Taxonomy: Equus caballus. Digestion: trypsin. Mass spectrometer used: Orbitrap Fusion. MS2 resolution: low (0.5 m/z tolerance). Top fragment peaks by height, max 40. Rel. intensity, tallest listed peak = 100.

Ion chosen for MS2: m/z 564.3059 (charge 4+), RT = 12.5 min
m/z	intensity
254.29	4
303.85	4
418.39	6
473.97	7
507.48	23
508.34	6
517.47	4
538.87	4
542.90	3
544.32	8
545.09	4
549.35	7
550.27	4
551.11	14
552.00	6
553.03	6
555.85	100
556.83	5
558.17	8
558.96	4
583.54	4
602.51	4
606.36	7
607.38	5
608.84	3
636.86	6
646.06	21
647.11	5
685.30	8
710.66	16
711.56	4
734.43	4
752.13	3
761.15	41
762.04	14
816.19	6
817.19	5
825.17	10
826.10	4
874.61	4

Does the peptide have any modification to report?
No, there is none to report.

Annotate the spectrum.
551.11: b14^3
602.51: y10^2
606.36: b5
646.06: y11^2
710.66: y12^2
734.43: b6
761.15: y13^2
825.17: y14^2
874.61: y15^2

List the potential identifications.
#1 HQLQVQTESTLKEQSELKK, probability 0.99

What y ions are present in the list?
y10, y11, y12, y13, y14 and y15.

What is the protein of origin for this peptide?
Early endosome antigen 1 (EEA1, A0A3Q2IC79), residues 940 to 958.

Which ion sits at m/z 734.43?
The ion at m/z 734.43 is b6, corresponding to the first 6 residues (HQLQVQ), charge 1+.

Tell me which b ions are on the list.
b5, b6 and b14.